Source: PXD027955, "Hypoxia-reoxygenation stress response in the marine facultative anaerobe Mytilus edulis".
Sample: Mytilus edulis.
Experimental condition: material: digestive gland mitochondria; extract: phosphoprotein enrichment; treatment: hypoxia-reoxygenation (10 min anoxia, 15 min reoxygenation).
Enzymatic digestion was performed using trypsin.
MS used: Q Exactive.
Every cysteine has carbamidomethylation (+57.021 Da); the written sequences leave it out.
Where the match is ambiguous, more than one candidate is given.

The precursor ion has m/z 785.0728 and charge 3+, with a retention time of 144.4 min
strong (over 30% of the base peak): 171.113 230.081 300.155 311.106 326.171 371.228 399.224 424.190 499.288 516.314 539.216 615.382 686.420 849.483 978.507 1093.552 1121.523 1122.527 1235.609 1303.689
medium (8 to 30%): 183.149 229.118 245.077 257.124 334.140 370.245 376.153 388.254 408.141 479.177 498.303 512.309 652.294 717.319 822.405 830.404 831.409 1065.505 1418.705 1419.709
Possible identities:
1) GLEVIYM[+15.9949]IDPIDEYAVQQLK | 0.99
PTMs: oxidation on M7
Explained intensity: 72%
Bond coverage: 13 of 19
Protein match: HSP90A (MEDL_57432, A0A8S3UNI6)
Precursor neutral mass: 2352.197 Da
Fragment assignments: 171.113 b2, 229.118 int(EV), 245.077 int(DE), 257.124 int(QQ), 300.155 b3, 311.106 int(YM[+15.9949]), 326.171 int(IDP), 370.245 y3-H2O, 371.228 y3-NH3, 376.153 int(M[+15.9949]ID), 388.254 y3, 399.224 b4, 408.141 int(DEY), 424.190 int(IYM[+15.9949]), 479.177 int(DEYA), 498.303 y4-H2O, 499.288 y4-NH3, 512.309 b5, 516.314 y4, 539.216 int(YM[+15.9949]ID), 615.382 y5, 686.420 y6, 822.405 b7, 831.409 y14-NH3^2, 849.483 y7, 1093.552 y9, 1303.689 y11, 1418.705 y12, 1419.709 y12 13C
Apparently also in the isolation window: DAFLGSFLYEYSR (2+, m/z 784.37): 334.140 b3, 717.319 y5, 830.404 y6, 1121.523 y9